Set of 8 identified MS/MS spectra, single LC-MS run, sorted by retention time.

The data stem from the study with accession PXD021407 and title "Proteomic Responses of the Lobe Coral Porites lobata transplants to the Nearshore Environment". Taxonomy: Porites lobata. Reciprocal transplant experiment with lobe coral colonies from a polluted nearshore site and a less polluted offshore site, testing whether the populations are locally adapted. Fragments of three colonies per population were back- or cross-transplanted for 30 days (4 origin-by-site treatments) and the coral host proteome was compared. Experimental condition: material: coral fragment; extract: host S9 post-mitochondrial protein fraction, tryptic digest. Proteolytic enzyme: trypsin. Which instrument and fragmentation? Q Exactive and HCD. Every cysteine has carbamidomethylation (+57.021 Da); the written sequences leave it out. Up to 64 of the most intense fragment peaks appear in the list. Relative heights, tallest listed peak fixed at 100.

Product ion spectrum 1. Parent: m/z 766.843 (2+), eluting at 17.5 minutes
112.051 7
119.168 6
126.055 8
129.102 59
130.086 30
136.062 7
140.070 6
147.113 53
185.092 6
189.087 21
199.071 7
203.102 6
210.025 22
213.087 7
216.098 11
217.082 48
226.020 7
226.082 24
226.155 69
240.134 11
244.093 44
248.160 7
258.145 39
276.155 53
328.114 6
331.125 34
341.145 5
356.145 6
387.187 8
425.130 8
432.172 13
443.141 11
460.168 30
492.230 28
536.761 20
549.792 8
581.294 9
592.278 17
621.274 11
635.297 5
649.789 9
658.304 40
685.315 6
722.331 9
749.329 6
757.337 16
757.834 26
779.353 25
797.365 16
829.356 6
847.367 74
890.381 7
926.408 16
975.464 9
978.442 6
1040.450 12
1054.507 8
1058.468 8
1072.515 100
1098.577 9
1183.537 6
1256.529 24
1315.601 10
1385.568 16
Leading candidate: SENEPKPEESEEK via the M+1 peak
Match confidence: confident
Next best: none
Molecular formula: C62H98N16O29; Neutral mass: 1531.671 Da (M+1 peak)
Labelled peaks: 129.10 y1-H2O+; 130.09 y1-NH3+; 147.11 y1+; 189.09 a2+; 199.07 b2-H2O+; 216.10 int(EN-CO); 217.08 b2+; 226.08 int(EN-H2O); 226.16 int(PK); 244.09 int(EN); 258.15 y2-H2O+; 276.16 y2+; 331.13 b3+; 341.15 int(NEP); 356.15 int(PEE); 387.19 y3-H2O+; 432.17 a4+; 443.14 b4-NH3+; 460.17 b4+; 492.23 y4+; 536.76 y9++; 581.29 int(PKPEE); 592.28 y10-H2O++; 621.27 y5+; 649.79 y11-NH3++; 658.30 y11++; 685.32 b6+; 757.34 p-H2O++; 757.83 p-NH3++; 829.36 y7-H2O+; 847.37 y7+; 975.46 y8+; 1040.45 b9+; 1054.51 y9-H2O+; 1072.52 y9+; 1183.54 y10-H2O+; 1256.53 b11+; 1315.60 y11+; 1385.57 b12+

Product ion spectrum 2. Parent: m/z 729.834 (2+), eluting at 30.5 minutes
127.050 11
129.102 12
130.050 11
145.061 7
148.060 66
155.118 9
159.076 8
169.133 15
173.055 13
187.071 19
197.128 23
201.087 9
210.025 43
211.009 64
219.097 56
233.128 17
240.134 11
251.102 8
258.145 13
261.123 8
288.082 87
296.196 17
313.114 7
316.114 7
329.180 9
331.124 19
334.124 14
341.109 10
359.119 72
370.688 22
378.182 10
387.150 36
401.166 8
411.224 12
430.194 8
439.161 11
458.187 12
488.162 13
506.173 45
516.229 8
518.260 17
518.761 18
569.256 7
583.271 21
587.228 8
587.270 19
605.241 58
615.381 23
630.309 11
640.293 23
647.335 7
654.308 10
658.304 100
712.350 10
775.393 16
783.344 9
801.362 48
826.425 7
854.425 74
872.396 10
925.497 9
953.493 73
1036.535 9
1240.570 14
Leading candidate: KEEEAAPVVN(+0.98)GDAE
Match confidence: probable
Next best: none
Molecular formula: C60H95N15O27; Neutral mass: 1457.653 Da
Labelled peaks: 130.05 y1-H2O+; 145.06 int(N(+0.98)G-CO); 148.06 y1+; 159.08 int(DA-CO); 169.13 int(PV-CO); 173.06 int(N(+0.98)G); 187.07 int(DA); 197.13 int(PV); 201.09 y2-H2O+; 219.10 y2+; 240.13 b2-H2O+; 258.15 b2+; 288.08 int(N(+0.98)GD); 296.20 int(PVV); 316.11 y3-H2O+; 334.12 y3+; 359.12 int(N(+0.98)GDA); 378.18 b7++; 387.15 int(VN(+0.98)GD); 401.17 int(EEAA); 411.22 int(PVVN(+0.98)); 488.16 y5-H2O+; 506.17 y5+; 516.23 b4+; 569.26 b5-H2O+; 583.27 int(PVVN(+0.98)GD); 587.23 y6-H2O+; 587.27 b5+; 605.24 y6+; 630.31 a6+; 640.29 b6-H2O+; 658.30 b6+; 783.34 y8-H2O+; 801.36 y8+; 826.43 a8+; 854.43 b8+; 872.40 y9+; 925.50 a9+; 953.49 b9+; 1240.57 b12+

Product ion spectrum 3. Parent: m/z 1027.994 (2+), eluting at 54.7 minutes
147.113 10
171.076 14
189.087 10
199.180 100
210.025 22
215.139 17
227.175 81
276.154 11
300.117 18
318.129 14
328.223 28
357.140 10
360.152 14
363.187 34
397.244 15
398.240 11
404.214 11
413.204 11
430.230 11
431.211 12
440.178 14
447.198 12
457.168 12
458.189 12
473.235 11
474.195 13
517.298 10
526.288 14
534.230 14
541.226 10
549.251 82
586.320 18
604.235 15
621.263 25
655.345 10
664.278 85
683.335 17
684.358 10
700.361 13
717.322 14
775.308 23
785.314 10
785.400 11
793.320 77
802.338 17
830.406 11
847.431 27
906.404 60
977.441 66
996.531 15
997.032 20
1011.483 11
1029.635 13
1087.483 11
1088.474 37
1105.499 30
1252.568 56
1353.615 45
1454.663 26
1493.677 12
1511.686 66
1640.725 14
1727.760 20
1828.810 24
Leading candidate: IITSEGTTFQAIEN(+0.98)GESEK
Match confidence: confident
Next best: none
Molecular formula: C87H139N21O36; Neutral mass: 2053.973 Da
Labelled peaks: 147.11 y1+; 171.08 int(TS-H2O); 189.09 int(TS); 199.18 a2+; 215.14 int(IT); 227.18 b2+; 276.15 y2+; 300.12 int(TSE-H2O); 318.13 int(TSE); 328.22 b3+; 363.19 y3+; 397.24 b4-H2O+; 431.21 int(ITSE); 526.29 b5-H2O+; 549.25 y5+; 664.28 y6+; 684.36 b7-H2O+; 775.31 y7-H2O+; 785.40 b8-H2O+; 793.32 y7+; 906.40 y8+; 977.44 y9+; 1087.48 y10-H2O+; 1088.47 y10-NH3+; 1105.50 y10+; 1252.57 y11+; 1353.62 y12+; 1454.66 y13+; 1493.68 y14-H2O+; 1511.69 y14+; 1640.73 y15+; 1727.76 y16+; 1828.81 y17+

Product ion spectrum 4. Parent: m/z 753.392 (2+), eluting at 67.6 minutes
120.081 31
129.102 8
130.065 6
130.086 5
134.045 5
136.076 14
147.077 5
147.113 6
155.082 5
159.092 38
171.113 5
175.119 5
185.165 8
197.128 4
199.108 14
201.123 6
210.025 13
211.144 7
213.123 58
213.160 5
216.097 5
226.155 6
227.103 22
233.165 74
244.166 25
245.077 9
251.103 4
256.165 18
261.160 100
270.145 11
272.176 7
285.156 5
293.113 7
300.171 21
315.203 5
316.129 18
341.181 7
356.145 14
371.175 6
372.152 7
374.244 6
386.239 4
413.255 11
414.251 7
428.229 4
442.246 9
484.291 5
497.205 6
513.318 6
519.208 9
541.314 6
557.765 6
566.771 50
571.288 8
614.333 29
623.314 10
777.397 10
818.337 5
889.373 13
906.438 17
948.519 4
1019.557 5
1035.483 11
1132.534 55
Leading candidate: LFLPEEYPMAAPK
Match confidence: confident
Next best: none
Molecular formula: C72H108N14O19S; Neutral mass: 1504.769 Da; Cleavage: one end was not made by the enzyme
Labelled peaks: 120.08 imm. F; 129.10 y1-H2O+; 130.09 y1-NH3+; 136.08 imm. Y; 147.11 y1+; 199.11 int(PE-CO); 211.14 int(LP); 226.16 y2-H2O+; 227.10 int(PE); 233.17 a2+; 244.17 y2+; 261.16 b2+; 293.11 int(EY); 315.20 y3+; 356.15 int(PEE); 371.18 int(PMAA); 374.24 b3+; 386.24 y4+; 519.21 int(PEEY); 557.77 y10-H2O++; 566.77 y10++; 614.33 y6+; 623.31 y11++; 777.40 y7+; 906.44 y8+; 1035.48 y9+; 1132.53 y10+

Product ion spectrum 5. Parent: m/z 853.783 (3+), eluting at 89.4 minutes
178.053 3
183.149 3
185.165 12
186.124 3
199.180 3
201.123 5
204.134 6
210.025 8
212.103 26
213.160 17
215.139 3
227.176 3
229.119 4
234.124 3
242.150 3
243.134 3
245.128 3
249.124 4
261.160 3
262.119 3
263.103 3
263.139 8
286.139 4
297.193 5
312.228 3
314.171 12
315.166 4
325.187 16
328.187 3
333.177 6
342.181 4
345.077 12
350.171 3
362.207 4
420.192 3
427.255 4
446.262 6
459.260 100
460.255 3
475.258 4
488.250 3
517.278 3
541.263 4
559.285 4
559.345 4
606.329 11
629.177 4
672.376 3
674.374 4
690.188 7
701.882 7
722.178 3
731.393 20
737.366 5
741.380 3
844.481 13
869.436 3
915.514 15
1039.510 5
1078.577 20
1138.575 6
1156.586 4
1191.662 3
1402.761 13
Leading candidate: VIVADNEQTSVPNIYAIGDILEGK via the M+1 peak
Match confidence: confident
Next best: none
Molecular formula: C113H184N28O39; Neutral mass: 2558.327 Da (M+1 peak)
Labelled peaks: 185.17 a2+; 186.12 y2-H2O+; 204.13 y2+; 213.16 b2+; 242.15 int(AIG); 286.14 int(VAD); 312.23 b3+; 315.17 y3-H2O+; 325.19 int(PNI); 333.18 y3+; 446.26 y4+; 488.25 int(PNIY); 559.29 int(PNIYA); 559.35 y5+; 672.38 int(PNIYAI); 674.37 y6+; 701.88 y13++; 731.39 y7+; 741.38 b7+; 844.48 y8+; 869.44 b8+; 915.51 y9+; 1039.51 b10-H2O+; 1078.58 y10+; 1138.58 b11-H2O+; 1156.59 b11+; 1191.66 y11+; 1402.76 y13+

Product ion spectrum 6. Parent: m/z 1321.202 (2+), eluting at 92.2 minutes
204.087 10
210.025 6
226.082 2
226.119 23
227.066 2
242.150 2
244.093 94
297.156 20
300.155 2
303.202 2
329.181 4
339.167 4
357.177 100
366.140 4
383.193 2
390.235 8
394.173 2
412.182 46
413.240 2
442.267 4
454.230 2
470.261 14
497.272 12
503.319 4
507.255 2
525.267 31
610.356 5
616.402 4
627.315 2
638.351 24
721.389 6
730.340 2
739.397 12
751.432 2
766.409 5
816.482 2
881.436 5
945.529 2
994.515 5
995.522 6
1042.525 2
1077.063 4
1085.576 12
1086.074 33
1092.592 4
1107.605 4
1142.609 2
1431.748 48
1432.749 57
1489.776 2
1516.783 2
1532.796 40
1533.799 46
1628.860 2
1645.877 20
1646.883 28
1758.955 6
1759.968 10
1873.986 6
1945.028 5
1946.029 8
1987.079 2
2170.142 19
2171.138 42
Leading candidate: DQIIPQADIITPNQFEAELLSGVK via the M+2 peak
Match confidence: confident
Next best: none
Molecular formula: C118H191N29O39; Neutral mass: 2640.389 Da (M+2 peak)
Labelled peaks: 226.08 b2-H2O+; 226.12 int(PQ); 227.07 b2-NH3+; 242.15 int(QI); 244.09 b2+; 297.16 int(PQA); 300.16 int(ADI); 303.20 y3+; 329.18 a3+; 339.17 b3-H2O+; 357.18 b3+; 390.24 y4+; 412.18 int(PQAD); 413.24 int(ADII); 442.27 a4+; 470.26 b4+; 503.32 y5+; 525.27 int(PQADI); 616.40 y6+; 638.35 int(PQADII); 766.41 b7+; 816.48 y8+; 881.44 b8+; 945.53 y9+; 994.52 b9+; 995.52 b9+ isotope; 1077.06 y20-NH3++; 1085.58 y20++; 1086.07 y20++ isotope; 1092.59 y10+; 1107.61 b10+; 1431.75 y13+; 1432.75 y13+ isotope; 1532.80 y14+; 1533.80 y14+ isotope; 1628.86 y15-NH3+; 1645.88 y15+; 1646.88 y15+ isotope; 1758.96 y16+; 1759.97 y16+ isotope; 1873.99 y17+; 1945.03 y18+; 1946.03 y18+ isotope; 2170.14 y20+; 2171.14 y20+ isotope

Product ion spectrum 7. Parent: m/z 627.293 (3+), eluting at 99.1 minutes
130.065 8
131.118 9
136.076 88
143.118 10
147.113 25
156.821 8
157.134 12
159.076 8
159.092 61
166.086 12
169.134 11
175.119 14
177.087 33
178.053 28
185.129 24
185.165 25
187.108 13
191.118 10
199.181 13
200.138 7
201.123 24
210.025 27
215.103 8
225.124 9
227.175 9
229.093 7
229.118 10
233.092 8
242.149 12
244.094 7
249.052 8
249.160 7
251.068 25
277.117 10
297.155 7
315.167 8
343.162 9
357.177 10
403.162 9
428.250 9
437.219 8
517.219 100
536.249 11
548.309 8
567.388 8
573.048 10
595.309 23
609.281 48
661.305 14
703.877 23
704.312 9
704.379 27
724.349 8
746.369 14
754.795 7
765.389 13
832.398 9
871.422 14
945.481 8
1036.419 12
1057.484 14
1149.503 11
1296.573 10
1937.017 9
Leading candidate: LQDVQFLDEMSHFDR
Match confidence: probable
Next best: none
Molecular formula: C82H122N22O27S; Neutral mass: 1878.857 Da; Cleavage: one end was not made by the enzyme
Labelled peaks: 175.12 y1+; 225.12 b2-NH3+; 242.15 b2+; 357.18 b3+; 437.22 y3+; 661.31 y5+; 704.31 y11-NH3++; 1036.42 y8+; 1149.50 y9+; 1296.57 y10+

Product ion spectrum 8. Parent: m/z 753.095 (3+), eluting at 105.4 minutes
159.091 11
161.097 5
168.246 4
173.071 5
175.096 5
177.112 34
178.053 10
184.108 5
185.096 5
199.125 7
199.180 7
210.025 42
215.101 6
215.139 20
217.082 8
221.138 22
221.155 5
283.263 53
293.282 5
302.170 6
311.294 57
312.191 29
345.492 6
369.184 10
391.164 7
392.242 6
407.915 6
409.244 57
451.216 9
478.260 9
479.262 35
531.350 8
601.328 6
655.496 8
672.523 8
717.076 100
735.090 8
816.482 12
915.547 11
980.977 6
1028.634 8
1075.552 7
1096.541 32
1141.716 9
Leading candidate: DTALDTVITNALIVDAVTGIIK via the M+1 peak
Match confidence: probable
Next best: none
Molecular formula: C100H174N24O34; Neutral mass: 2256.263 Da (M+1 peak)
Labelled peaks: 217.08 b2+; 531.35 y5+; 816.48 y8+; 915.55 y9+; 1028.63 y10+; 1141.72 y11+